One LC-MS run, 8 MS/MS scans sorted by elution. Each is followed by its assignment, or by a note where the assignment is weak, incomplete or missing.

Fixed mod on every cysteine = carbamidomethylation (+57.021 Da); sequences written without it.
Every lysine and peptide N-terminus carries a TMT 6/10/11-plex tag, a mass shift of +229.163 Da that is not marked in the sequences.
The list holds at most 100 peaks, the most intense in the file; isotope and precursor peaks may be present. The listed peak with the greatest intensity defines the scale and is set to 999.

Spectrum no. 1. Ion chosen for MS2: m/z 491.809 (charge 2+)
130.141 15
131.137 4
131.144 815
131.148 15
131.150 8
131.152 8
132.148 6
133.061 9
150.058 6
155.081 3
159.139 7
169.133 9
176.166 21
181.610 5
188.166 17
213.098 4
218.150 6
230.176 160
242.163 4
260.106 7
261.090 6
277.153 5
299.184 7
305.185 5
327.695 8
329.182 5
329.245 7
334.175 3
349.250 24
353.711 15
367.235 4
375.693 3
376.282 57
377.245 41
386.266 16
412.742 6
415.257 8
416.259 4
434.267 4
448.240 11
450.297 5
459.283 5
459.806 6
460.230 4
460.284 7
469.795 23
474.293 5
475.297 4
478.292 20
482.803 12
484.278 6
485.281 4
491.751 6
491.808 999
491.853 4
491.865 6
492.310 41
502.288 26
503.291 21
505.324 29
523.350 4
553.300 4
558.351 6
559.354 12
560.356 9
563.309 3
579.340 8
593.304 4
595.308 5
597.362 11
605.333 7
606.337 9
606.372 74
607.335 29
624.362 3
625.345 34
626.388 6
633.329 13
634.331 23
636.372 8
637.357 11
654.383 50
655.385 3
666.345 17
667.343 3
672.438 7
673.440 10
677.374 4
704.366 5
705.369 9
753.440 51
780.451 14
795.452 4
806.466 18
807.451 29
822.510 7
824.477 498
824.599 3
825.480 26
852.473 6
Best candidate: not identified

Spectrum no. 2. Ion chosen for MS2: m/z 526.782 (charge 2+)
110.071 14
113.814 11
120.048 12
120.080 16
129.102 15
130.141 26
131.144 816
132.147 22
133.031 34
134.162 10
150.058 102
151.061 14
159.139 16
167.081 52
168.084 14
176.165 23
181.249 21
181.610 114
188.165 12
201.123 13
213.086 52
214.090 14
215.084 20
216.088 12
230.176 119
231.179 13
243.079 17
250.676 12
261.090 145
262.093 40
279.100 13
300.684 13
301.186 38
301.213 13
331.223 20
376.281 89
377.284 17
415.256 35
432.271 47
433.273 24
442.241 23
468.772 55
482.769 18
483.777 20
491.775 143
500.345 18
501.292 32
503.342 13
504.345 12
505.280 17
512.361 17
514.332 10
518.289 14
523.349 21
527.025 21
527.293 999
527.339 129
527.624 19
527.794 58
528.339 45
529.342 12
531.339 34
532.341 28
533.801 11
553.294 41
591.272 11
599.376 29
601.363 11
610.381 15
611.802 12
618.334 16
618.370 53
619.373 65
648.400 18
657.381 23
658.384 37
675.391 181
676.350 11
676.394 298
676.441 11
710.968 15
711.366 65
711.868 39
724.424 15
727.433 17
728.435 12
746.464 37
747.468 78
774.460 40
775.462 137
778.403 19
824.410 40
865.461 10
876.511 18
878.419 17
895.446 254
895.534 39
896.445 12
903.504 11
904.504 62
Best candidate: no reliable match

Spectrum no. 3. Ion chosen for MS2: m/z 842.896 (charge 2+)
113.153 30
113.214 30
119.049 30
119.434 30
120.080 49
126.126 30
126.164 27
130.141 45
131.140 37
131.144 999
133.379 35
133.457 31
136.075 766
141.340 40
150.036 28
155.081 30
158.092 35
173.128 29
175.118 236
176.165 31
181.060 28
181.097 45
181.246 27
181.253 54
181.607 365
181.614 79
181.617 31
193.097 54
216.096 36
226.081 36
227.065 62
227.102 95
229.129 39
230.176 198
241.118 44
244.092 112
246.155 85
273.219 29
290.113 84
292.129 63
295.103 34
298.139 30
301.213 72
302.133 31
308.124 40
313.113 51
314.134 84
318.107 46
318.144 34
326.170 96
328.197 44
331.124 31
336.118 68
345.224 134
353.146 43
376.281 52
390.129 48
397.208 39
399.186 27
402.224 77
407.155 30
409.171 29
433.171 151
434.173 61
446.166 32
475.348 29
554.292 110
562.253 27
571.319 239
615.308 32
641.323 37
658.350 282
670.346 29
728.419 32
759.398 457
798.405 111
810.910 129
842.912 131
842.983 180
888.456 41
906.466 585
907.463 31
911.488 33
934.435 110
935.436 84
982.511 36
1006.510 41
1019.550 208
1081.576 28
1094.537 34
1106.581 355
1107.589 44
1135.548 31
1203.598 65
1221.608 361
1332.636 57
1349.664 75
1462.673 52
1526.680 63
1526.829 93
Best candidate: unknown

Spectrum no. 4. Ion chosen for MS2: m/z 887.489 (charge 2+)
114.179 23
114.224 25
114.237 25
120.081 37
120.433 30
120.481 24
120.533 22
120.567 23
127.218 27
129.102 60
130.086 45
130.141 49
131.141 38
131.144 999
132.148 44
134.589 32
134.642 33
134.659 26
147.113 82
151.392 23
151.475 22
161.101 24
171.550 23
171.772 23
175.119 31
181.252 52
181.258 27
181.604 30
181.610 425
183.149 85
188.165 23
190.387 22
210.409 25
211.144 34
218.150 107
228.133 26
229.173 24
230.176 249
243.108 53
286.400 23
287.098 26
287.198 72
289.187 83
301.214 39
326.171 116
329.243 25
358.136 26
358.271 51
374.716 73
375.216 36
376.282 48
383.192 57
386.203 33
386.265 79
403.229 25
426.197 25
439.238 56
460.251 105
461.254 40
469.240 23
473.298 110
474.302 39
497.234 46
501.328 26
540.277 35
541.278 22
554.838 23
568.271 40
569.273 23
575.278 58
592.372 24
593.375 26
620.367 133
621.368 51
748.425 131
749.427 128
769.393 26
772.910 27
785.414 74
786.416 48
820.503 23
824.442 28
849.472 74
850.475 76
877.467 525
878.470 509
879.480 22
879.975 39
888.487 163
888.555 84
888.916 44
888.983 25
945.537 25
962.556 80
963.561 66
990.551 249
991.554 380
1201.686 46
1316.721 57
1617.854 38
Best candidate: unassigned

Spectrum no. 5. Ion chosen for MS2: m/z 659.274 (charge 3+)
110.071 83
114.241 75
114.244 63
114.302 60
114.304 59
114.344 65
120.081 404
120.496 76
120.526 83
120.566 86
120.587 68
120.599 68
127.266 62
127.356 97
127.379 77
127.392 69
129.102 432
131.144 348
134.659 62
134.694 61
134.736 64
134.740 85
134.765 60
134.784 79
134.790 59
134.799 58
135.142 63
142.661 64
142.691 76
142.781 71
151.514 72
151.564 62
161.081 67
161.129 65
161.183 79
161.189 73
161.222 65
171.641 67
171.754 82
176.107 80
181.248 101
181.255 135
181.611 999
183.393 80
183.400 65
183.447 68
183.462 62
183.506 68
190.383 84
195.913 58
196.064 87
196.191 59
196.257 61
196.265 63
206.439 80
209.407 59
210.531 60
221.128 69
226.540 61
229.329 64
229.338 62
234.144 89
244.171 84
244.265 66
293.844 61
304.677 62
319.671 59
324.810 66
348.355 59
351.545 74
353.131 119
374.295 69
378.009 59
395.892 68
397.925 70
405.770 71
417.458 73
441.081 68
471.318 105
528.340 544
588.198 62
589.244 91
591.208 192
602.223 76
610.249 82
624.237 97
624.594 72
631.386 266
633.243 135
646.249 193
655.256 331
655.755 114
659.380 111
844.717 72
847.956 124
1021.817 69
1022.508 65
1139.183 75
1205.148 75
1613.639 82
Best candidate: not identified

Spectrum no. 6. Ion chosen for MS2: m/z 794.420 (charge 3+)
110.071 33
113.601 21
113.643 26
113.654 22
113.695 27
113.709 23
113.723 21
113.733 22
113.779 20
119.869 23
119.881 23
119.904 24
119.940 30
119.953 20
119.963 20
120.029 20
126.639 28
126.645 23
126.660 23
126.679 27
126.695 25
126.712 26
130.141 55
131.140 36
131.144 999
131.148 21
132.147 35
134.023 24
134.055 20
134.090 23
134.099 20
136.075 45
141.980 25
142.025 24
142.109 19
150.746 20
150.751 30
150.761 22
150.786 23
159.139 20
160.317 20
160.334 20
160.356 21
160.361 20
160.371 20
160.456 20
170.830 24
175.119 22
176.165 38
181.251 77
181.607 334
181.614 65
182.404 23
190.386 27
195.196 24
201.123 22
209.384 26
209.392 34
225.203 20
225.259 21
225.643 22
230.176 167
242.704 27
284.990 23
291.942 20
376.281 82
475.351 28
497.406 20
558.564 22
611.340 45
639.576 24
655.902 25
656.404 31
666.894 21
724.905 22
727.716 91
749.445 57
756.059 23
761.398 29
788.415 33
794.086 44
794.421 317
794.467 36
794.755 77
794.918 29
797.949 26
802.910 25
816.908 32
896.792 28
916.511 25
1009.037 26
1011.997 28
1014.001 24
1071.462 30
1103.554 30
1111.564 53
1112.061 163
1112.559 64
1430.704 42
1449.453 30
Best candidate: none found

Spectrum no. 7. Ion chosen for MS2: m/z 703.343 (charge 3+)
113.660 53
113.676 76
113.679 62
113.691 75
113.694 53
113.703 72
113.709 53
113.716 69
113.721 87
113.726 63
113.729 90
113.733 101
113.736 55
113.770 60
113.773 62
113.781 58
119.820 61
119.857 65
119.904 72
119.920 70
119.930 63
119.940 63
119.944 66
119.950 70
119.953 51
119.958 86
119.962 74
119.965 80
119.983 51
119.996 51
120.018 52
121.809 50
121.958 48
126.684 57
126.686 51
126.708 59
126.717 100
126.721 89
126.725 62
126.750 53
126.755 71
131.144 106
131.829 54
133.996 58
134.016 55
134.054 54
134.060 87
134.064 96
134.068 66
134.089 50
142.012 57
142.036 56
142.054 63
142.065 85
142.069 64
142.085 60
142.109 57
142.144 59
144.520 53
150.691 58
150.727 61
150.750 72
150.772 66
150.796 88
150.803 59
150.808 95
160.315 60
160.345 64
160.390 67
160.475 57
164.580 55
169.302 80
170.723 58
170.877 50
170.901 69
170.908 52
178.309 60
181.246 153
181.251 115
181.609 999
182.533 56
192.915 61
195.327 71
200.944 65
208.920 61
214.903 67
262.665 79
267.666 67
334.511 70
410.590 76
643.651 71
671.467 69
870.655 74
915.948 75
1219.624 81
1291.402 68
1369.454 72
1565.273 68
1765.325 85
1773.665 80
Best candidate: not identified

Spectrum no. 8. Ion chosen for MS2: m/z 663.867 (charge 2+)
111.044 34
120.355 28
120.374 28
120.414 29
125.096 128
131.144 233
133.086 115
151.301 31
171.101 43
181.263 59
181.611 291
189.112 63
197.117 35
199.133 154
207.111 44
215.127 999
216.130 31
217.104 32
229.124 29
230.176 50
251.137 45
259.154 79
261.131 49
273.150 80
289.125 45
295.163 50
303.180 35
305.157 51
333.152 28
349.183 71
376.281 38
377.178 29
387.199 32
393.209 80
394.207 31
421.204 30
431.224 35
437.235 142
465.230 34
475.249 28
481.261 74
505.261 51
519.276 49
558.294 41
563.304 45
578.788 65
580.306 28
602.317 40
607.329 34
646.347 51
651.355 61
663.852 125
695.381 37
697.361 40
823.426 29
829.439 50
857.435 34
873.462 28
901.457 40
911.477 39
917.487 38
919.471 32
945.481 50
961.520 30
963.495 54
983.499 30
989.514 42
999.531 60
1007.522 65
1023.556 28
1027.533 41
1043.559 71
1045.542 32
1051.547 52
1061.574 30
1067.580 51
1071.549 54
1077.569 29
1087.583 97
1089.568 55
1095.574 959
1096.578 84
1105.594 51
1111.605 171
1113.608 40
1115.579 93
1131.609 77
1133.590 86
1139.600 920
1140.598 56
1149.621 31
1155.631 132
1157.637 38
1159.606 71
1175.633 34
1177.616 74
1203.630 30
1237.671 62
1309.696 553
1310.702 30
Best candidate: no confident match

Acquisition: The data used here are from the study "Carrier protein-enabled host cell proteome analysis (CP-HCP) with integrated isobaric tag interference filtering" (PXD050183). The sample material stems from Escherichia coli. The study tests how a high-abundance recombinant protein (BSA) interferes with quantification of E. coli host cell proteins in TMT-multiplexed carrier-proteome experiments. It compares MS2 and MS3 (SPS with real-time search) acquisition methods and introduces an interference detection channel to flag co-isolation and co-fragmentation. Sample details: strain: DH5-alpha; material: cell lysate digest; medium: LB broth. The peptides result from digestion with trypsin. The spectra come from Orbitrap Fusion, and fragmentation was by HCD.